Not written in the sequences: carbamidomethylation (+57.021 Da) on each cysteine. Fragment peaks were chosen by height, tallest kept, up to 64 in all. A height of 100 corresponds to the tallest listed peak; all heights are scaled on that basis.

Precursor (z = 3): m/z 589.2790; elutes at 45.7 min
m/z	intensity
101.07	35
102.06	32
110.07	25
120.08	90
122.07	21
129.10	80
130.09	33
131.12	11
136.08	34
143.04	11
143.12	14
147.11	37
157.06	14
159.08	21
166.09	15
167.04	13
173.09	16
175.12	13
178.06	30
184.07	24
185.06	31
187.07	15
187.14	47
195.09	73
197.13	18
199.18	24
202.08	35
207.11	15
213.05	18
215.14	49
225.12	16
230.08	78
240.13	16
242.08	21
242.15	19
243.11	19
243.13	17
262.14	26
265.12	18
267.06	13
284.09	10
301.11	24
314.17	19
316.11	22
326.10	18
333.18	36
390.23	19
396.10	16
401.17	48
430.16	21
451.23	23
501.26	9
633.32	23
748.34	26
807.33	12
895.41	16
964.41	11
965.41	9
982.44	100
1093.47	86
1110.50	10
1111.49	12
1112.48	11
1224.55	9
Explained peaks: 147.11 y_1, 262.14 y_2, 390.23 y_3, 633.32 y_5, 748.34 y_6, 895.41 y_7, 982.44 y_8, 1110.50 y_9, 230.08 b_2, 301.11 b_3, 430.16 b_4, 129.10 y_1-H2O, 130.09 y_1-NH3, 501.26 y_4-H2O, 1093.47 y_9-NH3, 213.05 b_2-NH3, 284.09 b_3-NH3, 202.08 a_2, 314.17 int. AEI, 316.11 int. DAE, 101.07 imm. Q, 102.06 imm. E, 120.08 imm. F
ID: NDAEIIQSFDNEKDK
Reliability: confident, 99%
Mods: none
Calculated mass: 1764.8166 Da
Precursor error: -0.8 ppm
Intensity explained: 49%
Cleavages seen: 11 of 14
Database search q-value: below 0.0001
Precursor neutral mass: 1764.815 Da
Stretches of unproven order: N1-D2, N11-E12

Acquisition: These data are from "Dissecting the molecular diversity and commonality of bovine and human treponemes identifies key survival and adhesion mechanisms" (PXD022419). Conditions of this sample: material: cell pellet. Cleaved with trypsin. MS used: Q Exactive.